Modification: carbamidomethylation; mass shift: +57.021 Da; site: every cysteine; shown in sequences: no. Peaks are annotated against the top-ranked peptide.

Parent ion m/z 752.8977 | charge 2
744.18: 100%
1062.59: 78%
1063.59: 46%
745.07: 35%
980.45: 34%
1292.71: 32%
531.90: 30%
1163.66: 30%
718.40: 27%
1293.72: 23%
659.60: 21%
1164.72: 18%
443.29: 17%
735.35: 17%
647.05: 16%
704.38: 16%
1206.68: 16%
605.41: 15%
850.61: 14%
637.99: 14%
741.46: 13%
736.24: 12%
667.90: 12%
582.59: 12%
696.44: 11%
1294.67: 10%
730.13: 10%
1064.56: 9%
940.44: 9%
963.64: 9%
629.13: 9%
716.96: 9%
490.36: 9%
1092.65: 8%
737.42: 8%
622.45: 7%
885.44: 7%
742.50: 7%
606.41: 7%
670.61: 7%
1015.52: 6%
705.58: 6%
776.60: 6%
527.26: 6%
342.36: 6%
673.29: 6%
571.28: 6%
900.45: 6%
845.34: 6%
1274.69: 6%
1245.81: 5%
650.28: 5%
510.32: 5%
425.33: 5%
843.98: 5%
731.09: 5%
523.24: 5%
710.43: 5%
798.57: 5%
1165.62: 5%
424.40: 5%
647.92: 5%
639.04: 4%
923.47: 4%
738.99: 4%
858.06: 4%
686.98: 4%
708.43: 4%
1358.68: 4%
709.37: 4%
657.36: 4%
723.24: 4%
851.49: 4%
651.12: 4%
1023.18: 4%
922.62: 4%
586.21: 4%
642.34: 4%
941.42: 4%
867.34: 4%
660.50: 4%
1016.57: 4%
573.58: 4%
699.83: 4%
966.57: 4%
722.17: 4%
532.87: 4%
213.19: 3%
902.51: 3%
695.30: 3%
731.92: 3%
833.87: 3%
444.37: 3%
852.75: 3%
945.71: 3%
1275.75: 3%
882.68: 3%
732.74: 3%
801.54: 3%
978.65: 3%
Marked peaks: y4 (490.36), y5 +D (605.41), y6 +V (704.38), y9 +PNF (1062.59), y9++ (531.90), y10 +T (1163.66), y10++ (582.59), y11 +E (1292.71), y11++ (647.05), y12++ +V (696.44), b2 +LV (213.19), b3 +E (342.36), b4 +T (443.29), b7 +PNF (801.54), b8 +V (900.45), b9 +D (1015.52), b12 +TEI (1358.68), y11-H2O (1274.69), y11-H2O++ (637.99), b4-H2O (425.33), precursor-H2O++ (744.18), b4 M+1 (444.37), y5 M+1 (606.41), y6 M+1 (705.58), b9 M+1 (1016.57), y9 M+1 (1063.59), y10 M+1 (1164.72), y11 M+1 (1293.72)
Top hit: LVETPNFVDTEIK (secure, 99%)
Mods: none | Molecular formula: C68H109N15O23 | Explained intensity: 50% | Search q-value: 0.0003 | Protein match: Endoplasmic reticulum resident protein 29 (A0A8W8K917) | Taxon: Magallana gigas | Observed mass: 1503.781 Da | Order not shown by the fragments: P5-F7, T10-I12

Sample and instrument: The sample was taken from Magallana gigas. Experimental condition: material: gill mitochondria; extract: phosphoprotein-enriched mitochondrial proteins. Proteins were digested with trypsin. Fragment ions were generated by CID. The fragment scans are low resolution (about ±0.5 m/z).